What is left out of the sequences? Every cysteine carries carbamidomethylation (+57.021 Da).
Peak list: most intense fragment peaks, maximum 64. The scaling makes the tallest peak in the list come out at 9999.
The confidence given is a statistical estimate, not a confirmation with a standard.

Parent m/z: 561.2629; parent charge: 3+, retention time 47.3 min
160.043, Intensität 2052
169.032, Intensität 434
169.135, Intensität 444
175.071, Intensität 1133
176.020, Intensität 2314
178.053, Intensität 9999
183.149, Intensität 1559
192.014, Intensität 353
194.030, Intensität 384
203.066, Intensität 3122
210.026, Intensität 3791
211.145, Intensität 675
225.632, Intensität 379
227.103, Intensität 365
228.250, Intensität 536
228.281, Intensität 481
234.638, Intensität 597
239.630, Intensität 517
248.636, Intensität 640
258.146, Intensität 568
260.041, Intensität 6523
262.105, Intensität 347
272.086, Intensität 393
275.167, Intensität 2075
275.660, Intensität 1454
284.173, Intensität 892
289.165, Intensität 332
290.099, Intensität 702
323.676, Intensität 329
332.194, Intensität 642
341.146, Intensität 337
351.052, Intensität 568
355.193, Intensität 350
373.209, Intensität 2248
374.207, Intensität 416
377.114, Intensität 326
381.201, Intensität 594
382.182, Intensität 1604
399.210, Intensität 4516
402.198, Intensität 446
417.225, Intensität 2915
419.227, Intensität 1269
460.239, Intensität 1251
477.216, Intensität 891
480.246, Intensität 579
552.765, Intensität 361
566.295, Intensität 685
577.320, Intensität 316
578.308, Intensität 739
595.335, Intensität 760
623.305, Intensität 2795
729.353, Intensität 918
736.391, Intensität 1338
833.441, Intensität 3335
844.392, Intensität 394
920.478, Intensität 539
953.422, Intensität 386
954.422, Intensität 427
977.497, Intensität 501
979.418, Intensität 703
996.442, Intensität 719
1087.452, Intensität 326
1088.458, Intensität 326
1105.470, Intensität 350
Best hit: QRNPVCT[-18.0106]DYFSGQK 70%; or QRNPVCTD[-18.0106]YFSGQK 20%
These differ only in where the modification sits.
Observed mass: 1680.767 Da
Peak identities (best match): b4-H2O 2+ = 239.630 | b4 2+ = 248.636 | y2-NH3 = 258.146 | y2 = 275.167 | b5-H2O 2+ = 289.165 | y3 = 332.194 | b3-H2O = 381.201 | b3-NH3 = 382.182 | b3 = 399.210 | y4-NH3 = 402.198 | y4 = 419.227 | b8 2+ = 477.216 | y5 = 566.295 | b5-H2O = 577.320 | b5-NH3 = 578.308 | b5 = 595.335 | y6 = 729.353 | y7 = 844.392 | b8 = 953.422 | b8 isotope = 954.422 | y9 = 1087.452 | y9 isotope = 1088.458

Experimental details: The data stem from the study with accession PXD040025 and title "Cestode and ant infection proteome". The sample was sourced from Temnothorax nylanderi. The study asks how the cestode Anomotaenia brevis changes its ant intermediate host Temnothorax nylanderi, which lives longer and changes behaviour and colour when infected. Haemolymph proteomes of infected ants and uninfected ants were compared to find parasite-secreted proteins and shifts in host proteins. Protein cleavage by trypsin. Note that the data were acquired on Q Exactive HF with HCD fragmentation.